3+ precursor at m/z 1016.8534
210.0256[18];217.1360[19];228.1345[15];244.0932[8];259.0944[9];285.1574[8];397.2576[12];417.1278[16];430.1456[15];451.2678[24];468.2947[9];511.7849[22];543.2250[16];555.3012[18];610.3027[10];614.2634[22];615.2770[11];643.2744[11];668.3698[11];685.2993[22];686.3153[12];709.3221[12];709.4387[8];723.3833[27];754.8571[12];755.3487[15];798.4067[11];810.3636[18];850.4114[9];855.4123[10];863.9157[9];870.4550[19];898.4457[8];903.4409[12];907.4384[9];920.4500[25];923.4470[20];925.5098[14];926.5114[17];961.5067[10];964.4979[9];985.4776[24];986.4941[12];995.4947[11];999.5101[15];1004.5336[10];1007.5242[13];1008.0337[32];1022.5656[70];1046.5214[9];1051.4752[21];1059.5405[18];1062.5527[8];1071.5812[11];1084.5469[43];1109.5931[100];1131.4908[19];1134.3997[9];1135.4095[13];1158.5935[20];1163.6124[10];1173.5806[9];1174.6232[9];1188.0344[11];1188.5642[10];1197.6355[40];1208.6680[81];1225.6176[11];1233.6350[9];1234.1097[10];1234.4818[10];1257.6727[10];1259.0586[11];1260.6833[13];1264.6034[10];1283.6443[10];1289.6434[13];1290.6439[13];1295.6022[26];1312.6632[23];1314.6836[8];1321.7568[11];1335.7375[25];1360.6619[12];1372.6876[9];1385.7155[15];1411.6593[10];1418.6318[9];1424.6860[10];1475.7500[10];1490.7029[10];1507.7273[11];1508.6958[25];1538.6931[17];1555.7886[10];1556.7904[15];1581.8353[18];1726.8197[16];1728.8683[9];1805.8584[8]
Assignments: [(397.2576, "y3"), (468.2947, "y4"), (709.4387, "y6"), (925.5098, "y8"), (1022.5656, "y9"), (511.7849, "y9^2"), (1109.5931, "y10"), (555.3012, "y10^2"), (1208.6680, "y11"), (1321.7568, "y12"), (610.3027, "b5"), (723.3833, "b6"), (870.4550, "b7"), (985.4776, "b8"), (1084.5469, "b9"), (1197.6355, "b10"), (1312.6632, "b11"), (1726.8197, "b15"), (863.9157, "b15^2"), (920.4500, "b16^2"), (1290.6439, "b23^2"), (451.2678, "y4-NH3"), (1538.6931, "b13-NH3"), (285.1574, "int(GNI)"), (926.5114, "y8 13C")]
Assignment: KGNFYIFDVLDQDGNIVSPSEIQAHLK isolated at M+1, 90%
Modifications: none | Chemical formula: C138H211N35O43 | Theoretical neutral mass: 3046.5400 Da | Matched intensity: 40% | Protein: Carnitine O-palmitoyltransferase 2, mitochondrial (CPT2, P23786) | Residues: 248-274 | Taxon: Homo sapiens | Precursor neutral mass: 3047.538 Da (M+1 peak)

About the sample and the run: The sample originates from Homo sapiens. The sample: material: lung tissue; clinical group: lung adenocarcinoma tumor; method: nanoLC-MS/MS, Q Exactive Plus, data-dependent, label-free. Proteolytic enzyme: trypsin. Fragmented by HCD.